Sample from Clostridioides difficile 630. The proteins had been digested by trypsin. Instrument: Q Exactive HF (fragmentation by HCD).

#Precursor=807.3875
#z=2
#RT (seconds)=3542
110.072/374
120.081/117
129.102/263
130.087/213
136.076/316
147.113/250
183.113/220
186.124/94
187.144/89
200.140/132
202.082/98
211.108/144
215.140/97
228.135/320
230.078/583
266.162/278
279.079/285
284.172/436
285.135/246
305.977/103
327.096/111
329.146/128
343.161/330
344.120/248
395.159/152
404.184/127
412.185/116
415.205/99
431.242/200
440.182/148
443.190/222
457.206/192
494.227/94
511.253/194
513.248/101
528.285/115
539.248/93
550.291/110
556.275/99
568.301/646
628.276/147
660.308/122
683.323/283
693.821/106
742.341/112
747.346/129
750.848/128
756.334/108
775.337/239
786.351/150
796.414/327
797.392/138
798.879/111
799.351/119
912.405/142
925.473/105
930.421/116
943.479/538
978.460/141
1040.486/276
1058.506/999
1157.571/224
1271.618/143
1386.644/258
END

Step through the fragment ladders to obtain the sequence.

Taking the precursor at m/z 807.3875 with its charge of 2+, we get a neutral mass of 1612.760 Da.

The y series goes from the C-terminus, and its starting value is water plus a proton (19.018):
y1 147.113: +128.095 = K
y2 284.172: +137.059 = H
y3 431.242: +147.070 = F
y4 568.301: +137.059 = H
y5 683.323: +115.022 = D
y6 796.414: +113.091 = L/I
y7 943.479: +147.065 = F
y8 1058.506: +115.027 = D
y9 1157.571: +99.065 = V
y10 1271.618: +114.047 = N
y11 1386.644: +115.026 = D
Step from the last y ion to MH+: 227.12 = possibly A + R, or L/I + N, or Q + V

The b ladder begins at 1.007 (a proton) and is read from the N-terminus:
b2 228.135: +227.128 = possibly A + R, or L/I + N, or Q + V
b3 343.161: +115.026 = D
b4 457.206: +114.045 = N
b5 556.275: +99.069 = V

These singly charged ions give only part of the sequence: [gap 227.128]DNVDFLDHFHK. Mass does not tell L from I, so L stands for either.

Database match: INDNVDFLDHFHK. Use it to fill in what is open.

Gap 227.128 -> IN (227.127)
The whole peptide comes to 1612.763 Da, against 1612.760 measured.

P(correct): 99%
Ion assignments: y1+ +K at 147.113; y2+ +H at 284.172; y3+ +F at 431.242; y4+ +H at 568.301; y5+ +D at 683.323; y6+ +L at 796.414; y7+ +F at 943.479; y8+ +D at 1058.506; y9+ +V at 1157.571; y10+ +N at 1271.618; y11+ +D at 1386.644; y11++ at 693.821; y12++ +N at 750.848; b2+ +IN at 228.135; b3+ +D at 343.161; b4+ +N at 457.206; b5+ +V at 556.275; y1-H2O+ at 129.102; y1-NH3+ at 130.087; y2-H2O+ at 266.162; y4-H2O+ at 550.291; y7-H2O+ at 925.473; y8-H2O+ at 1040.486; y12-NH3++ at 742.341; b2-NH3+ at 211.108; b4-NH3+ at 440.182; b5-NH3+ at 539.248; a2+ at 200.140; precursor-NH3++ at 798.879; int(ND-CO) at 202.082; int(ND) at 230.078; int(HF) at 285.135; int(DNV) at 329.146; int(NDN) at 344.120; int(NDNV) at 443.190; int(FLDH) at 513.248; H immonium at 110.072; F immonium at 120.081